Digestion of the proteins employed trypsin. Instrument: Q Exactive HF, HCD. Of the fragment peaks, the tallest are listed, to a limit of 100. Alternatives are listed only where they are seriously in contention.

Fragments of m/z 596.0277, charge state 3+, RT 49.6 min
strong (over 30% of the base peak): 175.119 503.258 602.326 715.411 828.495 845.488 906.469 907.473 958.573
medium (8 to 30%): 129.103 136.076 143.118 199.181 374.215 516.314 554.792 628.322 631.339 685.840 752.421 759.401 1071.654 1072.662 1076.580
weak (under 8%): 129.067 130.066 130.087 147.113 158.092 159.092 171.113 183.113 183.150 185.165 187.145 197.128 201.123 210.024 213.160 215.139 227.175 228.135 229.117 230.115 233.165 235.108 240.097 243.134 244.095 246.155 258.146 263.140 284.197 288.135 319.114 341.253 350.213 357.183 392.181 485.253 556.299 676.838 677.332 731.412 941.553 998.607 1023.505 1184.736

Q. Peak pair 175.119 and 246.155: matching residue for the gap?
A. Gap of 71.036 observed, consistent with residue mass 71.037 for alanine (A).

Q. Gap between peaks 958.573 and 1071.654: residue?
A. The gap amounts to 113.081; the matching residue is leucine or isoleucine (L/I) at residue mass 113.084.

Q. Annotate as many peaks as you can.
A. 175.12 = y(1), 246.16 = y(2), 374.22 = y(3), 503.26 = y(4), 602.33 = y(5), 715.41 = y(6), 828.50 = y(7), 998.61 = y(9), 341.25 = b(3), 845.49 = b(8), 958.57 = b(9), 1071.65 = b(10), 1184.74 = b(11), 158.09 = y(1)-NH3, 350.21 = b(6)-H2O(2+), 941.55 = b(9)-NH3, 129.07 = AG internal, 143.12 = GL-CO internal, 171.11 = GL internal, 185.17 = VL-CO internal, 199.18 = LL-CO internal, 201.12 = VE-CO internal, 213.16 = VL internal, 227.18 = LL internal, 229.12 = VE internal, 230.12 = TQ internal, 284.20 = GLL internal, 1072.66 = b(10) isotope

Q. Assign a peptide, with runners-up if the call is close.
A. KVLFTQAGLLLVEQAR
Posterior probability: 99%

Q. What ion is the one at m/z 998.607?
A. The signal at m/z 998.607 corresponds to y(9), namely the last 9 residues (GLLLVEQAR), charge 1+.

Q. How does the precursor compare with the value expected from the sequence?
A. By calculation the m/z is 596.0244, which means an error of +5.6 ppm.